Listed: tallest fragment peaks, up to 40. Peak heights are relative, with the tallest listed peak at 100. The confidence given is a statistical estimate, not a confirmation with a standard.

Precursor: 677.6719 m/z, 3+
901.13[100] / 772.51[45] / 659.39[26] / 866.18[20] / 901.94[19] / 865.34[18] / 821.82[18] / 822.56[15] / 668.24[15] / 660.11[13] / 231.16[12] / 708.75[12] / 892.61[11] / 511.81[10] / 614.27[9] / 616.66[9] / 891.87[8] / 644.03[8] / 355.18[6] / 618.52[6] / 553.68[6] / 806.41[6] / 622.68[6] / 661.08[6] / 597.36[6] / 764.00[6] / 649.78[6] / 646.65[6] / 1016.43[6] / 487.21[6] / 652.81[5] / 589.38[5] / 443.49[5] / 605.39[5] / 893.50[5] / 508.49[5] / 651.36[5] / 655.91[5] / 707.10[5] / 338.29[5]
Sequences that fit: {"TEASVQEDRPIDTTAELR": "confident, 99%"}
Modifications: none | Calculated mass: 2029.9916 Da | Mass error: +1.1 ppm | Backbone bonds with an ion: 7 of 17 | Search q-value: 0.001 | Neutral mass: 2029.994 Da
Peak labels:
901.13[100] y16^2+ / 772.51[45] y13^2+ or b14^2+ / 659.39[26] ? / 866.18[20] ? / 901.94[19] ? / 865.34[18] y15^2+ / 821.82[18] y14^2+ / 822.56[15] ? / 668.24[15] ? / 660.11[13] ? / 231.16[12] b2 / 708.75[12] y12^2+ / 892.61[11] ? / 511.81[10] ? / 614.27[9] b11^2+ / 616.66[9] ? / 891.87[8] y16-H2O^2+ / 644.03[8] ? / 355.18[6] ? / 618.52[6] ? / 553.68[6] ? / 806.41[6] ? / 622.68[6] ? / 661.08[6] ? / 597.36[6] ? / 764.00[6] ? / 649.78[6] ? / 646.65[6] ? / 1016.43[6] b9 / 487.21[6] ? / 652.81[5] ? / 589.38[5] y5 / 443.49[5] ? / 605.39[5] ? / 893.50[5] ? / 508.49[5] ? / 651.36[5] ? / 655.91[5] ? / 707.10[5] ? / 338.29[5] ?

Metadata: Sampled organism(s): Ceratopteris richardii. The sample: run type: fraction series; material: frond extract; extract: native extract, size exclusion chromatography. The protein sample was treated with trypsin for digestion. The instrument was Orbitrap Fusion. Fragments were measured at unit resolution, so match them within 0.5 m/z.